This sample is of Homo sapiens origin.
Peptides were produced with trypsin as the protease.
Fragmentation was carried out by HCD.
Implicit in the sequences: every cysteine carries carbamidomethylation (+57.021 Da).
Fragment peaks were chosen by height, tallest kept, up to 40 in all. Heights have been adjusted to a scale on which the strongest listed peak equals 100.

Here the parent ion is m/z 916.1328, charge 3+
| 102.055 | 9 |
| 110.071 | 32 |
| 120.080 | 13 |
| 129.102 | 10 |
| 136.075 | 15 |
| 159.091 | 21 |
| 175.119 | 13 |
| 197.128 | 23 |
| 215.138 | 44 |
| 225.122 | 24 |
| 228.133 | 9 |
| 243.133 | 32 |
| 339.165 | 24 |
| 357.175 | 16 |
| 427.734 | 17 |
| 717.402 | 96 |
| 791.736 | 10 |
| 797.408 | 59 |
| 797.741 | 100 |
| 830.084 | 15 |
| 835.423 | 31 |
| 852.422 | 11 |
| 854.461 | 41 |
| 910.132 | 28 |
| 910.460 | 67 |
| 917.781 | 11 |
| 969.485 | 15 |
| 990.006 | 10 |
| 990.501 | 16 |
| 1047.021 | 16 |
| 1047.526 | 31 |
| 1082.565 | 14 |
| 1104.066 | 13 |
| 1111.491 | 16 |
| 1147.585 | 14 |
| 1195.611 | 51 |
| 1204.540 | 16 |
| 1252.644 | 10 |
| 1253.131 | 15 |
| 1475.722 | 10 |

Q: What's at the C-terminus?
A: R = arginine.

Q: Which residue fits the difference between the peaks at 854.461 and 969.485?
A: Gap of 115.024 observed, consistent with residue mass 115.027 for aspartate (D).

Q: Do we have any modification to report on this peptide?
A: Negative.

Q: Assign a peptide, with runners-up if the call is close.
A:
1. ELNPSLNFKEVTYELDHPGFQIR | 99%

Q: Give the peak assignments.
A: 175.119 y1, 717.402 y6, 854.461 y7, 427.734 y7^2+, 969.485 y8, 1082.565 y9, 1475.722 y12, 852.422 y14^2+, 990.006 y16^2+, 1047.021 y17^2+, 1195.611 y20^2+, 797.408 y20^3+, 835.423 y21^3+, 243.133 b2, 357.175 b3, 225.122 b2-18, 339.165 b3-18, 102.055 a1, 215.138 a2, 910.132 p-18^3+, 910.460 p-17^3+, 228.133 int LN, 110.071 Imm-H, 120.080 Imm-F, 136.075 Imm-Y, 797.741 y20^3+ M+1, 990.501 y16^2+ M+1, 1047.526 y17^2+ M+1